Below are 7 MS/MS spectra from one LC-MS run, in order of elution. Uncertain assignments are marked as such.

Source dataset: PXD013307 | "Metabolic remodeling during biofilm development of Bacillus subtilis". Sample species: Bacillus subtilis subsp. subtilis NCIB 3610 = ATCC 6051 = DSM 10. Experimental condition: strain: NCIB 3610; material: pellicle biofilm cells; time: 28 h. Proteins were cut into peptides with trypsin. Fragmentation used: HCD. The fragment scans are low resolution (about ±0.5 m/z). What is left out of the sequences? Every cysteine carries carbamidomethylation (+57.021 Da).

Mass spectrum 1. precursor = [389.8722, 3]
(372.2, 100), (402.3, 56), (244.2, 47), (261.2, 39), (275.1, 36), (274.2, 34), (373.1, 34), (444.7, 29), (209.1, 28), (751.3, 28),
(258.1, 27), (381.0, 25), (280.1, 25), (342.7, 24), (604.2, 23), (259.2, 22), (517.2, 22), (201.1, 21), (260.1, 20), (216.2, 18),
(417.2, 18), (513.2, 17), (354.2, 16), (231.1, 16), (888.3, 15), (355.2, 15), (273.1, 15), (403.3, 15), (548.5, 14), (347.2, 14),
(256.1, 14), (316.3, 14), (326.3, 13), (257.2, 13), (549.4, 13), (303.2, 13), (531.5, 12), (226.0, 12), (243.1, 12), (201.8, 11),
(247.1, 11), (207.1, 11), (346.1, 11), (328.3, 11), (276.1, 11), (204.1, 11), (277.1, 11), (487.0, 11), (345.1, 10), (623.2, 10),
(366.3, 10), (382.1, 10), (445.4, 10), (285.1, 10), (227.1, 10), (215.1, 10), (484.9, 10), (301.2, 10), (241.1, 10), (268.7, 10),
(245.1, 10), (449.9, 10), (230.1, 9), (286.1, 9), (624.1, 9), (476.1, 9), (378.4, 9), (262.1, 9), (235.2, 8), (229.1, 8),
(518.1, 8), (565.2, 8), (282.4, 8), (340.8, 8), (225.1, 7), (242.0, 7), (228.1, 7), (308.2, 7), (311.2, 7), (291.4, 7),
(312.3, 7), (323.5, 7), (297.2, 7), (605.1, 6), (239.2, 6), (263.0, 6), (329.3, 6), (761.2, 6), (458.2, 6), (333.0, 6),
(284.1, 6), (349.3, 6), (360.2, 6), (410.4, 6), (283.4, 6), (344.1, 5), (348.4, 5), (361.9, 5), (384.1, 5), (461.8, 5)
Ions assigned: b3 = 280.1; y2 = 303.2; b6²⁺ = 326.3; y3 = 402.3; y3 isotope = 403.3; b4 = 417.2; y7²⁺ = 444.7; y8²⁺ = 513.2; y4 = 517.2; y4 isotope = 518.1; y5 = 604.2; y5 isotope = 605.1; y6 = 751.3; y7 = 888.3
Leading candidate: AAHHFSDVRK
P(correct): 99%
PTMs: none
Calculated mass: 1166.5945 Da
Cleavages seen: 7 of 9
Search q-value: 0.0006
Observed mass: 1166.595 Da

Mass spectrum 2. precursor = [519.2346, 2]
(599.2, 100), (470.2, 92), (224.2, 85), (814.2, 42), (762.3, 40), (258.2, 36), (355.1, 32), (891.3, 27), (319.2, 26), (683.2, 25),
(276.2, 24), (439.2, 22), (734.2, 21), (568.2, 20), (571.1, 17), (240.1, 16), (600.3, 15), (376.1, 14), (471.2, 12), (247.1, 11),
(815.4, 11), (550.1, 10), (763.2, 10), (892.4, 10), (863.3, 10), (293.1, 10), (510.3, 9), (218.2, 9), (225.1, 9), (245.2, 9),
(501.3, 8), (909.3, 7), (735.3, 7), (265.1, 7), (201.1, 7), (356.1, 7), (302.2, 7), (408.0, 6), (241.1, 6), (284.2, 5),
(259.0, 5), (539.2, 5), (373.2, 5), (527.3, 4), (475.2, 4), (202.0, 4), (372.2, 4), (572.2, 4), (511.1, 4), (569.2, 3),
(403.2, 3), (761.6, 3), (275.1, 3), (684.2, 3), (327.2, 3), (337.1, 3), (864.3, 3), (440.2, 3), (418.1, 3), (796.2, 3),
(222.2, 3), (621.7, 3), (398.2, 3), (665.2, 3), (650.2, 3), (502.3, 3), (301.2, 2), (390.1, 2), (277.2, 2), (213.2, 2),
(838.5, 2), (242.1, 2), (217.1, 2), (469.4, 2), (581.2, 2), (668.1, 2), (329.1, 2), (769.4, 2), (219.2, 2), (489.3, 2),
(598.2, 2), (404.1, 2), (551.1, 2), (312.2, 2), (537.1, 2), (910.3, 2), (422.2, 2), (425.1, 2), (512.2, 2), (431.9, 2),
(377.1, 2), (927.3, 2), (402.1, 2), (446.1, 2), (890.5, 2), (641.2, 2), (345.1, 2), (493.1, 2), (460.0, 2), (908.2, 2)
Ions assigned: none
Leading candidate: no reliable match
Observed mass: 1036.455 Da

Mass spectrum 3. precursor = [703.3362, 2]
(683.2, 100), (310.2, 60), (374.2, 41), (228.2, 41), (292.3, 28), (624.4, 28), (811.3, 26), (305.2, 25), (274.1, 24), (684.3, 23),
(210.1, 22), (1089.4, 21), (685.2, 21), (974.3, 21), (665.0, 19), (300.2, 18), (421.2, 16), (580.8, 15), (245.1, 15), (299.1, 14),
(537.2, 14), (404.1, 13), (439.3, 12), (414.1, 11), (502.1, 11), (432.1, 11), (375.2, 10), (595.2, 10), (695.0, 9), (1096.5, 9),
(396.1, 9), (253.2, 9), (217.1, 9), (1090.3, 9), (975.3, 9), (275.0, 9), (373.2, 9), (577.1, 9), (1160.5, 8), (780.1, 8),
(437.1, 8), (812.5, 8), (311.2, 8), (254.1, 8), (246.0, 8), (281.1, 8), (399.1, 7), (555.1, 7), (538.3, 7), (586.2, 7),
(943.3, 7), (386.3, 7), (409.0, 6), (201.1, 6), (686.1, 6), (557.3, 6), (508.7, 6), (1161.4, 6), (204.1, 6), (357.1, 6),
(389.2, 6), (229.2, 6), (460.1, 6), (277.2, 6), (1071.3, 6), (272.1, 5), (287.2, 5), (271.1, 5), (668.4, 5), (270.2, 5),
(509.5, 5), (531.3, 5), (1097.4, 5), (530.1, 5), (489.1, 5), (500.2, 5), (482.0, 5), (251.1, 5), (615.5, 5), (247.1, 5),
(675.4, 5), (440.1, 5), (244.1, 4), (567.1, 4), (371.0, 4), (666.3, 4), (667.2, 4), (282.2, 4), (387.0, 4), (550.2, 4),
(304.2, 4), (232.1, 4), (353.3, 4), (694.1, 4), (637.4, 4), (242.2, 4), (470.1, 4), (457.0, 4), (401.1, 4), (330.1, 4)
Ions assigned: b3-H2O = 228.2; b4-H2O = 299.1; y2 = 310.2; a5 = 404.1; b5-H2O = 414.1; y3-H2O = 421.2; b5 = 432.1; y3 = 439.3; y3 isotope = 440.1; b6-H2O = 577.1; y9²⁺ = 580.8; y4 = 586.2; b6 = 595.2; y10²⁺ = 624.4; y5 = 683.2; y5 isotope = 684.3; y6 = 811.3; y6 isotope = 812.5; y7 = 974.3; y7 isotope = 975.3; y8 = 1089.4; y8 isotope = 1090.3; b10 = 1096.5; b10 isotope = 1097.4; y9 = 1160.5; y9 isotope = 1161.4
Leading candidate: GTSADYKPFEYK
P(correct): 99%
PTMs: none
Calculated mass: 1404.6561 Da
Cleavages seen: 9 of 11
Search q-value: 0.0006
Observed mass: 1404.658 Da

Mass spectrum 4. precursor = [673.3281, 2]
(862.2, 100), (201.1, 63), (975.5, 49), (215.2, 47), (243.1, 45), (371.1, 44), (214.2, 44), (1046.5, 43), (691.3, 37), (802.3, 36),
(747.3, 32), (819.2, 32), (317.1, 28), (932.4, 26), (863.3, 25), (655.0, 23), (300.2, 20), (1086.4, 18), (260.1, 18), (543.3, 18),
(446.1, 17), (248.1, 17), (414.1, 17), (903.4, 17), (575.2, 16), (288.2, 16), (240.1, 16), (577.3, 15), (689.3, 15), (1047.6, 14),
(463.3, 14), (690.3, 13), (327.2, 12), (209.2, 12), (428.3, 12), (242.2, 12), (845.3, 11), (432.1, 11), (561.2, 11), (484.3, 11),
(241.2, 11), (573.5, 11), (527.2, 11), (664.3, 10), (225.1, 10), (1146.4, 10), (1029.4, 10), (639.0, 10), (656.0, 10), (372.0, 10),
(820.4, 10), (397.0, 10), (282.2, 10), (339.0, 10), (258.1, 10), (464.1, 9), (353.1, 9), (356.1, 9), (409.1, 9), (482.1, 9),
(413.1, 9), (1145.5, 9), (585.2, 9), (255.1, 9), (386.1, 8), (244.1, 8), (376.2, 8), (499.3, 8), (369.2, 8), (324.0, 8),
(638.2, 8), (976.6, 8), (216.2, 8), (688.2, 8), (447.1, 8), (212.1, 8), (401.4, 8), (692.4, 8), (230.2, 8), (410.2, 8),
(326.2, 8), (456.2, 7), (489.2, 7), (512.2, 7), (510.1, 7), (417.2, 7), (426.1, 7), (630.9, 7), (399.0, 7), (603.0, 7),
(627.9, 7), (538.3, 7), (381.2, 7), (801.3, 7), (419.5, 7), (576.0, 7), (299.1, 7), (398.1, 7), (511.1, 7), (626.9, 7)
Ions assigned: a2 = 215.2; b2-H2O = 225.1; y2-H2O = 242.2; b2 = 243.1; y2 = 260.1; y3-H2O = 299.1; y3 = 317.1; b3-H2O = 353.1; b3 = 371.1; b3 isotope = 372.0; y4 = 446.1; a4 = 456.2; b4 = 484.3; y5 = 575.2; y5 isotope = 576.0; b6-H2O = 638.2; precursor-H2O²⁺ = 664.3; y6 = 690.3; y7 = 747.3; y8-NH3 = 845.3; y8 = 862.2; y8 isotope = 863.3; y9 = 975.5; y9 isotope = 976.6; b9 = 1029.4; b10 = 1086.4
Leading candidate: LEQLN(deam)GDEEGIK
P(correct): 99%
PTMs: deamidation on N5
Calculated mass: 1344.6409 Da
Cleavages seen: 9 of 11
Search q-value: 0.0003
Observed mass: 1344.642 Da

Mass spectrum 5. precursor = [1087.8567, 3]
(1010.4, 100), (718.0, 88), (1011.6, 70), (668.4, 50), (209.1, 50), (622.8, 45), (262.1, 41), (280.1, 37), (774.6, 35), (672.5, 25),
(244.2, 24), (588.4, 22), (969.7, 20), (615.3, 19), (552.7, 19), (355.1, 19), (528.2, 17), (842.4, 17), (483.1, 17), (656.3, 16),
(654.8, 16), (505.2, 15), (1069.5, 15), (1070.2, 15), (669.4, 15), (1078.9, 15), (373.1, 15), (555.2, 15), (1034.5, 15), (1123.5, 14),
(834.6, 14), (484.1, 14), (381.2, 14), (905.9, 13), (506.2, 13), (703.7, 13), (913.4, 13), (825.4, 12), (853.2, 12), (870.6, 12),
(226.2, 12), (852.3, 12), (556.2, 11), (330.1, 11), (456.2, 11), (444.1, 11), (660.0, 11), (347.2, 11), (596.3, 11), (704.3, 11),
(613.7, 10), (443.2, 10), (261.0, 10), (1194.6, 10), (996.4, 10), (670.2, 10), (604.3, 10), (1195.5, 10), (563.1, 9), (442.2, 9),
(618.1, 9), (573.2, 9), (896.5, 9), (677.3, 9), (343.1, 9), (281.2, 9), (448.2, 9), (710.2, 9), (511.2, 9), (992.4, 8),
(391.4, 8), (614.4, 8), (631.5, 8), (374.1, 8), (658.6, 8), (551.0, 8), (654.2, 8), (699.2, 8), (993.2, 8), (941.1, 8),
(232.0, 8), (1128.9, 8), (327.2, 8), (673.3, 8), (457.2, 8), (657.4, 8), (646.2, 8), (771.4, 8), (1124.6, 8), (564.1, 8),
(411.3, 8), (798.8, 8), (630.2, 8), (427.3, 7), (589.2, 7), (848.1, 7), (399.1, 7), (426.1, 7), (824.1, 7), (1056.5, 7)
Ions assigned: b2 = 209.1; b3-H2O = 262.1; b3 = 280.1; y3 = 381.2; y4 = 528.2; b10²⁺ = 552.7; b11²⁺ = 588.4; y5 = 656.3; y5 isotope = 657.4; b12²⁺ = 668.4; b13²⁺ = 718.0; b14²⁺ = 774.6; y7-NH3 = 825.4; y7 = 842.4; b15²⁺ = 848.1; y8 = 913.4; b17²⁺ = 969.7; y9 = 1010.4; b18²⁺ or y18-H2O²⁺ = 1034.5; b19²⁺ = 1069.5; y10 = 1123.5; y10 isotope = 1124.6; y11 = 1194.6
Leading candidate: HAAPFQSLHDACVIFNEEALPAGEQFSFK selected as M+1
P(correct): 90%
Not ruled out: HAAPFQSLHDACVIFN(deam)EEALPAGEQFSFK, 5%
Deamidation and a 13C precursor both add about 1 Da.
PTMs: only the fixed ones
Calculated mass: 3259.5397 Da
Cleavages seen: 17 of 28
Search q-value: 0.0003
Observed mass: 3260.548 Da (M+1 peak)

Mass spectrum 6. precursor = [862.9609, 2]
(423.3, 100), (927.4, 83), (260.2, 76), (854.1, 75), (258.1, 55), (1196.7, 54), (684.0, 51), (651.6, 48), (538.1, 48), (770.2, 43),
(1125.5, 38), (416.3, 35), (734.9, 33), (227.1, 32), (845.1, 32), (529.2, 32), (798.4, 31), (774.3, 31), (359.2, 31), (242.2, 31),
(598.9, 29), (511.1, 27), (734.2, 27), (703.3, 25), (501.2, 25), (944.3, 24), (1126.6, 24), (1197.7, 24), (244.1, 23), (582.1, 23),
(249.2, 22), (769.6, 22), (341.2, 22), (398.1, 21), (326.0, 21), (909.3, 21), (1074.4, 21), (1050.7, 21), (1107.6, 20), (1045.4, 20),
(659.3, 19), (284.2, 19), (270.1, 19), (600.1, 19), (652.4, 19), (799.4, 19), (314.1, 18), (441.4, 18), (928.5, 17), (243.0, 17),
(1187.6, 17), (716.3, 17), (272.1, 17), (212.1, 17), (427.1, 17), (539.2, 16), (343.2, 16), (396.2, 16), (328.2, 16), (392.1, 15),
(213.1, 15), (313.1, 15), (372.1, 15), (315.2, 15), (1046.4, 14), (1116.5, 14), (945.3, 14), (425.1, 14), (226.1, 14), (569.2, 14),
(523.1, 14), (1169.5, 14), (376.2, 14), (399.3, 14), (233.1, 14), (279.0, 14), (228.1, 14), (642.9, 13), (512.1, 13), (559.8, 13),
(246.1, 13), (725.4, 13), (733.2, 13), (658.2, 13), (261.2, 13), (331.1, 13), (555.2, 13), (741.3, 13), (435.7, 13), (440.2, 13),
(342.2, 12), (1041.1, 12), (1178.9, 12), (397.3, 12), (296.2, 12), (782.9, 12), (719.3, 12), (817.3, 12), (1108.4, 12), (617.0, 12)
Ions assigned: y2-H2O = 242.2; b3 = 258.1; y2 = 260.2; a4 = 331.1; b4 = 359.2; b5-H2O = 398.1; y3 = 423.3; a6 = 501.2; b6 = 529.2; y4 = 538.1; y4 isotope = 539.2; y9²⁺ = 598.9; y11²⁺ = 684.0; y6 or b8 = 798.4; precursor-H2O²⁺ = 854.1; y7 = 927.4; y7 isotope = 928.5; b10 = 1074.4; y8-H2O = 1107.6; y8 = 1125.5; y8 isotope = 1126.6; b11-H2O = 1169.5; b11 = 1187.6; y9 = 1196.7; y9 isotope = 1197.7
Leading candidate: GEATGLAK(but)EFLDYLK
P(correct): 90%
PTMs: butyrylation on K8
Calculated mass: 1723.9033 Da
Cleavages seen: 9 of 14
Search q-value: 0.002
Observed mass: 1723.907 Da

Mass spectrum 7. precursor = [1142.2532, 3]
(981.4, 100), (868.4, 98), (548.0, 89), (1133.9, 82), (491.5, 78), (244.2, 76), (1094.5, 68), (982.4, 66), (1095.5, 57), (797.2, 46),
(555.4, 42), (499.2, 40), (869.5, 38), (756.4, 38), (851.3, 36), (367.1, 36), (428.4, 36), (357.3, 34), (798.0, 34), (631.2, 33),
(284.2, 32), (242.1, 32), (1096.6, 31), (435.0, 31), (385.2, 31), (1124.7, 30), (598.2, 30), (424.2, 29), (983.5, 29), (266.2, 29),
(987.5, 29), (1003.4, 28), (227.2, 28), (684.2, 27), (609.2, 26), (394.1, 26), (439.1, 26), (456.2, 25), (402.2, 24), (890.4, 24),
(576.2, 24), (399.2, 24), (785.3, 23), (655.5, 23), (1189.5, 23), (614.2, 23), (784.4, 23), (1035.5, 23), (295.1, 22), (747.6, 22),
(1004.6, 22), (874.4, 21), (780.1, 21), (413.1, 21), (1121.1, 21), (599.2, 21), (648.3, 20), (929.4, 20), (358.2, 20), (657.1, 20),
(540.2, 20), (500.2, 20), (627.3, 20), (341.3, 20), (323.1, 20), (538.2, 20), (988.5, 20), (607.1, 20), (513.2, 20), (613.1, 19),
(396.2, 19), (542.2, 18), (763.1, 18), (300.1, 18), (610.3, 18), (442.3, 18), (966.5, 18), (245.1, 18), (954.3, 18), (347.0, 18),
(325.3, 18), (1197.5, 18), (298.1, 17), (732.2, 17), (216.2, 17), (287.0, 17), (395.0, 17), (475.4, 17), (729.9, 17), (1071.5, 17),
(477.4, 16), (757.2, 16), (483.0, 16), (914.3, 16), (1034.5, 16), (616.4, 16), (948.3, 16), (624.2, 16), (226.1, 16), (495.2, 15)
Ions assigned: y2-H2O = 226.1; y2-NH3 = 227.2; y2 = 244.2; y3 = 357.3; b7²⁺ = 399.2; y4 = 428.4; b8²⁺ = 435.0; b4 = 456.2; b9²⁺ = 491.5; y5 = 499.2; b10²⁺ = 548.0; y6 = 598.2; b6 = 684.2; b14²⁺ = 756.4; y7 = 784.4; b7 = 797.2; b8 = 868.4; b8 isotope = 869.5; y8-H2O or y17²⁺ = 929.4; b9 = 981.4; b9 isotope = 982.4; y9 = 1034.5; b10 = 1094.5; b10 isotope = 1095.5
Leading candidate: CASHNNLALLMSQAGPSVTIEPVSYWVAALPK
P(correct): 99%
PTMs: only the fixed ones
Calculated mass: 3423.7319 Da
Cleavages seen: 14 of 31
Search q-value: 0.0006
Observed mass: 3423.738 Da